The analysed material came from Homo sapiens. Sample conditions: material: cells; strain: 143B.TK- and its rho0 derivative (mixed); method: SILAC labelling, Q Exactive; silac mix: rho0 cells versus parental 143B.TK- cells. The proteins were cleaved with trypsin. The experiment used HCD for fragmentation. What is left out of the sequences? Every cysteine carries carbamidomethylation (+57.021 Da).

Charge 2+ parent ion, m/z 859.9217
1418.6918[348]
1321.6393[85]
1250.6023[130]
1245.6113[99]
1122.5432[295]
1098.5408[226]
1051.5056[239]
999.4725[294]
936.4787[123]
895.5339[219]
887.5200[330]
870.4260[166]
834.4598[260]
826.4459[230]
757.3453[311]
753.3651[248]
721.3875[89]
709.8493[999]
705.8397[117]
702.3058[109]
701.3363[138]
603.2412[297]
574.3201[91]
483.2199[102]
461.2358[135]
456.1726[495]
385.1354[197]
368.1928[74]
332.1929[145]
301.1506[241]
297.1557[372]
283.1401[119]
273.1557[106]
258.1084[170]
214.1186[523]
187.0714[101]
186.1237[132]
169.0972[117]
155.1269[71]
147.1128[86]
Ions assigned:
147.1128  y1
332.1929  y3
461.2358  y4
574.3201  y5
721.3875  y6
936.4787  y8
1051.5056  y9
1122.5432  y10
1250.6023  y11
1321.6393  y12
1418.6918  y13
709.8493  y13 2+
753.3651  y14 2+
214.1186  b2
301.1506  b3
701.3363  y13-NH3 2+
283.1401  b3-H2O
186.1237  a2
273.1557  a3
169.0972  int(PA)
187.0714  int(AD)
297.1557  int(PAQ)
368.1928  int(PAQA)
483.2199  int(PAQAD)
Best hit: [+43.0058]-GLSPAQADSQFLENAK
Probability: 99%
Monoisotopic mass: 1717.8271 Da; Explained intensity: 58%; Source protein: Band 4.1-like protein 2 (EPB41L2, O43491); Location: 384-399; Protein's organism: Homo sapiens; Observed mass: 1717.829 Da